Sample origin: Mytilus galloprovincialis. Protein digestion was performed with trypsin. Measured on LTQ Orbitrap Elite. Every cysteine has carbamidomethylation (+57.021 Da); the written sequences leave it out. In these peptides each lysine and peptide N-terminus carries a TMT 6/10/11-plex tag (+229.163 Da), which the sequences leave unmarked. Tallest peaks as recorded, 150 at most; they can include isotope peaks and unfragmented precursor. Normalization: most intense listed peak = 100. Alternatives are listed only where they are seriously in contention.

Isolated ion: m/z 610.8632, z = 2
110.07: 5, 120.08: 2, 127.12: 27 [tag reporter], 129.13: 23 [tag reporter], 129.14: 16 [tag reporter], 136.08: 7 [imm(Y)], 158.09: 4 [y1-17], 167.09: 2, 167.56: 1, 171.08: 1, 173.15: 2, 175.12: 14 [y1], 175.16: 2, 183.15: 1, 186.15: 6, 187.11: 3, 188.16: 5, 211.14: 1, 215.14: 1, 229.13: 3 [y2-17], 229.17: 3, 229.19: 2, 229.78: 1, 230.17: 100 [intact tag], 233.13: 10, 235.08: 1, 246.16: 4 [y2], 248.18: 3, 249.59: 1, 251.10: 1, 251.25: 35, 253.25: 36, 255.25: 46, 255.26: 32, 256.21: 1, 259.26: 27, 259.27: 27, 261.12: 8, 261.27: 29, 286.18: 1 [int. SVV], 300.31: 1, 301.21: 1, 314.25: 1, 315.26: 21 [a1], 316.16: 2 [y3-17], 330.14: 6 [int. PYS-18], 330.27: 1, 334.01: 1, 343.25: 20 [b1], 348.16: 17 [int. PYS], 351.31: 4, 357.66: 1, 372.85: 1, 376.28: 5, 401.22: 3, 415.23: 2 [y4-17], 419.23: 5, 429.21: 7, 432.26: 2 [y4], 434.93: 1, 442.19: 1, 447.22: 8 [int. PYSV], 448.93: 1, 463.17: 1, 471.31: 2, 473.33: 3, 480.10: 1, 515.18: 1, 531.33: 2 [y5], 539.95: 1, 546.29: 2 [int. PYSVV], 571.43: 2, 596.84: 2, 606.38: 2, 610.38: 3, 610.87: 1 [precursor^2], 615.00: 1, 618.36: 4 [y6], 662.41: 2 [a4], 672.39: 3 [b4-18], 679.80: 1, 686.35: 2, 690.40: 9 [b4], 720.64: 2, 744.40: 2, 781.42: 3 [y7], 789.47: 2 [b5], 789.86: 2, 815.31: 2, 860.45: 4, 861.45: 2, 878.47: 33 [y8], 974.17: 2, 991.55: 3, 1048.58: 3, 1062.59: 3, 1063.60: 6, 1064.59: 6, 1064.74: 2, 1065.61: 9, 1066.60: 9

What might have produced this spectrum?
IPYSVVSAR (confidence 99%)

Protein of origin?
Cadherin EGF LAG seven-pass G-type receptor 1 (MGAL_10B058960, A0A8B6F1B6), residues 2244 to 2252.

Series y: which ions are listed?
y1, y2, y4, y5, y6, y7 and y8.